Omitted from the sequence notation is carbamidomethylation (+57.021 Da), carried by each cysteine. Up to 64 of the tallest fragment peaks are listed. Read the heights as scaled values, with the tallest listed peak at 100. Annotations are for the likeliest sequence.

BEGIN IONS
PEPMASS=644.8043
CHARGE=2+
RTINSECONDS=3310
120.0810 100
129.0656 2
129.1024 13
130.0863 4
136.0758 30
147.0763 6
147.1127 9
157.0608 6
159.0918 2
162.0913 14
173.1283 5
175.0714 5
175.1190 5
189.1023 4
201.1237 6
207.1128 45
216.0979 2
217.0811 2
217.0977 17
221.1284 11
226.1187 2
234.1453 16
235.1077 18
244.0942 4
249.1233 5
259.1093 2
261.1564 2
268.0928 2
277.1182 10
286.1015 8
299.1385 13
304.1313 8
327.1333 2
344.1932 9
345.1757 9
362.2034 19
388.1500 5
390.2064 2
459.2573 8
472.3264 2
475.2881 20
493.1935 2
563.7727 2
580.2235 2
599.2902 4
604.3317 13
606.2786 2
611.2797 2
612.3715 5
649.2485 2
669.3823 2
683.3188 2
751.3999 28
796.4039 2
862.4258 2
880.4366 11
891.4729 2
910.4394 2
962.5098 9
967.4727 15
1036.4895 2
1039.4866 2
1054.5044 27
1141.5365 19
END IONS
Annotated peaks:
y1 +K 147.1127
y2 +S 234.1453
y3 +Q 362.2034
y4 +L 475.2881
y5 +E 604.3317
y6 +F 751.3999
y7 +E 880.4366
y8 +S 967.4727
y9 +S 1054.5044
y10 +S 1141.5365
b2 +FS 235.1077
y1-H2O 129.1024
y1-NH3 130.0863
y3-H2O 344.1932
y3-NH3 345.1757
y7-H2O 862.4258
y9-H2O 1036.4895
b2-H2O 217.0977
b3-H2O 304.1313
a2 207.1128
internal SS-CO 147.0763
internal SS-H2O 157.0608
internal SS 175.0714
internal QS 216.0979
internal SE 217.0811
internal EF-CO 249.1233
internal EF-H2O 259.1093
internal EF 277.1182
internal SEFE 493.1935
Imm-F 120.0810
Top candidate: FSSSEFELQSK
Confidence: near certain, 99%
PTMs: none | Elemental formula: C57H85N13O21 | Calculated monoisotopic mass: 1287.5983 Da | Error: -3.3 ppm | Share of listed intensity explained: 72% | From protein: EF-hand domain-containing protein (LOC101248823, A0A3Q7IF48) | Species: Solanum lycopersicum | Order not shown by the fragments: none

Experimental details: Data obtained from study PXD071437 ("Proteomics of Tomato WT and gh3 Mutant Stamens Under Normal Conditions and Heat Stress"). Sample: Solanum lycopersicum. Sample conditions: strain: Micro-Tom; material: stamens from 10 mm floral buds. Proteins were proteolysed with trypsin. The data come from Q Exactive.